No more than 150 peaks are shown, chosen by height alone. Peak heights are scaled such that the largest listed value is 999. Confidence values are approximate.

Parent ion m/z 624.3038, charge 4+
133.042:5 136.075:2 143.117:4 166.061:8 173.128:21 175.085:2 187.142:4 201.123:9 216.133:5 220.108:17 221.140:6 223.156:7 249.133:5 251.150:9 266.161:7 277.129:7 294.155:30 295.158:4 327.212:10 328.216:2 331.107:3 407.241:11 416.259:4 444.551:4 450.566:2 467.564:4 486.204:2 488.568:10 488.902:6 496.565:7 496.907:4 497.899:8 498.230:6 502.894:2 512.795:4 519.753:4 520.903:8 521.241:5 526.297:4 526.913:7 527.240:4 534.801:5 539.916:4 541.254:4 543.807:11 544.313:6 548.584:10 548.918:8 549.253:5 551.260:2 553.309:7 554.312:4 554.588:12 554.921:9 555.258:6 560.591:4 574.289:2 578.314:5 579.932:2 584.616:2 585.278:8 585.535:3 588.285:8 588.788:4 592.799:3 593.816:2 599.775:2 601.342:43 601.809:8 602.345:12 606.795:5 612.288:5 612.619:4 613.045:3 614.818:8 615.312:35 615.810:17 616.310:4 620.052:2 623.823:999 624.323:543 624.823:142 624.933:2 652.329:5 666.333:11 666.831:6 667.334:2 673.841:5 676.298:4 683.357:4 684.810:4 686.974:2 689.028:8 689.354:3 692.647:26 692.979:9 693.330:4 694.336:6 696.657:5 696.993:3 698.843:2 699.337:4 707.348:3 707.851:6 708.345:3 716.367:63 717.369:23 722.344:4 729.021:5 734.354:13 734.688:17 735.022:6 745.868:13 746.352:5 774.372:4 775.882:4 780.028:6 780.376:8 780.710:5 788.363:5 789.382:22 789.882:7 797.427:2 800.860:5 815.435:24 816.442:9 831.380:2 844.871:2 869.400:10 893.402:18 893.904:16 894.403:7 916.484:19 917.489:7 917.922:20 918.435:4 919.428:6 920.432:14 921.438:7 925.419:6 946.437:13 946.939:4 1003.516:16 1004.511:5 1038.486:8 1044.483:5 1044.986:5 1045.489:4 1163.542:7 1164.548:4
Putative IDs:
#1 VH(cam)ISSKPC(cam)DLHC(cam)STVDGQRQL (tentative)
#2 (cam)-VHISSKPC(cam)DLHC(cam)STVDGQRQL (doubtful)
The doubt is over which residue is modified.
Precursor neutral mass: 2493.186 Da
What each peak is (top candidate):
ion	m/z
C(cam) immonium	133.042
a2	266.161
b2	294.155
b2 iso1	295.158
b3	407.241
y3	416.259
b11+++	444.551
internal-PC(cam)DL	486.204
b12+++	497.899
b12+++ iso1	498.230
b13+++	526.913
b9++	541.254
b14+++	560.591
y5	601.342
y5 iso1	602.345
parent-NH3++++	620.052
b11++	666.333
b11++ iso1	666.831
b11++ iso2	667.334
y18+++	696.657
y18+++ iso1	696.993
y6-NH3	699.337
y12++	707.348
y6	716.367
y6 iso1	717.369
y19+++	734.354
y19+++ iso1	734.688
y19+++ iso2	735.022
b20+++	788.363
y7-H2O	797.427
y7	815.435
y7 iso1	816.442
b14-H2O++	831.380
y14++	844.871
y15++	893.402
y15++ iso1	893.904
y15++ iso2	894.403
y8	916.484
y8 iso1	917.489
y9	1003.516
y9 iso1	1004.511
y18++	1044.483
y18++ iso1	1044.986
y18++ iso2	1045.489
y10	1163.542
y10 iso1	1164.548

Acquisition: Sample source (organism): Mus musculus. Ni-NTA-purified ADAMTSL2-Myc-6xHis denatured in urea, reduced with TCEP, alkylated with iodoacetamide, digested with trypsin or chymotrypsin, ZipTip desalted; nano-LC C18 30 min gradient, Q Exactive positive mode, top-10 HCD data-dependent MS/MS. The sample: strain: HEK293T (expression host); material: purified recombinant ADAMTSL2-Myc-6xHis protein. Enzymatic digestion was performed using chymotrypsin. The instrument in this experiment was Q Exactive; ions were fragmented by HCD.